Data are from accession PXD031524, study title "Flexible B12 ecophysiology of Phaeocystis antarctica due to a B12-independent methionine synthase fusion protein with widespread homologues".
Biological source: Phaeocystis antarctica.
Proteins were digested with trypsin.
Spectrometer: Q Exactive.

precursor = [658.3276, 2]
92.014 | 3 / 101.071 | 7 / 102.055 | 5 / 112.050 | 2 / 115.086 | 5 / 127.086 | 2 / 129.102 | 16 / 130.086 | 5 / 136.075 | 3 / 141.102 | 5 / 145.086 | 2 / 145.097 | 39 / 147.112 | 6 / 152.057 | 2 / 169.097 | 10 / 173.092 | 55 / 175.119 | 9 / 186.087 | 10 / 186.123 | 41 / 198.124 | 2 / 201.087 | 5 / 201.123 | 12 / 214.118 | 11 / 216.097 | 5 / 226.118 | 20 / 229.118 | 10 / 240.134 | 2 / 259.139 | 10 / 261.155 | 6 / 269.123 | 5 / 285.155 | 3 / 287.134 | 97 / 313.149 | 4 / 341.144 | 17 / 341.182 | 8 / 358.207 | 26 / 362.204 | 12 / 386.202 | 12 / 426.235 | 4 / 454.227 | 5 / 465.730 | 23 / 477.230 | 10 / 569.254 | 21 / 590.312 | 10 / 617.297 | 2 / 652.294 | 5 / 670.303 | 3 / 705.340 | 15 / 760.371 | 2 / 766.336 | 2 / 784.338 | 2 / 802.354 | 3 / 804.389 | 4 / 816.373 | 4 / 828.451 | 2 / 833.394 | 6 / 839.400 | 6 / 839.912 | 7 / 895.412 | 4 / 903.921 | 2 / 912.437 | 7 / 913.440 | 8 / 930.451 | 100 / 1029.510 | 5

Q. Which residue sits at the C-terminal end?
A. K = lysine.

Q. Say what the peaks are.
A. 147.112 = y1 +K | 261.155 = y2 +N | 362.204 = y3 +T | 477.230 = y4 +D | 590.312 = y5 +L | 705.340 = y6 +D | 833.394 = y7 +Q | 930.451 = y8 +P | 465.730 = y8^2 | 1029.510 = y9 +V | 173.092 = b2 +TA | 287.134 = b3 +N | 386.202 = b4 +V | 129.102 = y1-H2O | 130.086 = y1-NH3 | 816.373 = y7-NH3 | 912.437 = y8-H2O | 269.123 = b3-H2O | 145.097 = a2 | 259.139 = a3 | 358.207 = a4 | 186.087 = int. AN | 186.123 = int. NV-CO | 198.124 = int. PQ-CO | 201.123 = int. DL-CO | 214.118 = int. NV | 216.097 = int. TN | 226.118 = int. PQ | 229.118 = int. DL | 285.155 = int. ANV | 341.144 = int. PQD | 454.227 = int. PQDL | 569.254 = int. PQDLD | 670.303 = int. PQDLDT | 101.071 = Q immonium

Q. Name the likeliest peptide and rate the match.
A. TANVPQDLDTNK - 99%

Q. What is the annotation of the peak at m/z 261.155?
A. Assignment for m/z 261.155: y2, i.e. the last 2 residues (NK), charge 1+.

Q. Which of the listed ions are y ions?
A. y1, y2, y3, y4, y5, y6, y7, y8 and y9.

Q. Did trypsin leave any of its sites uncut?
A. Missed cleavages: none.